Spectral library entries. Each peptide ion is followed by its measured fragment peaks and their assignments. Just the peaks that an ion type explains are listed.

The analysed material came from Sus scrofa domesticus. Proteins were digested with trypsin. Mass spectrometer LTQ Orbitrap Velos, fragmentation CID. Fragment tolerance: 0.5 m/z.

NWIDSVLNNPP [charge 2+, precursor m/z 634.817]
213.11[30%] "y2" / 301.02[11%] "b2" / 327.08[14%] "y3" / 414.17[11%] "b3" / 441.17[11%] "y4" / 529.10[15%] "b4" / 536.32[11%] "y5-H2O" / 554.28[55%] "y5" / 598.39[11%] "b5-H2O" / 599.27[23%] "b5-NH3"
616.35[100%] "b5" / 697.28[28%] "b6-H2O" / 715.43[53%] "b6" / 811.39[15%] "b7-NH3" / 828.39[26%] "b7" / 855.37[20%] "y8" / 942.35[26%] "b8" / 968.50[11%] "y9" / 1039.52[33%] "b9-NH3" / 1056.38[66%] "b9"
1057.42[16%] "b9 iso1"
Assignment confidence: very high, 99%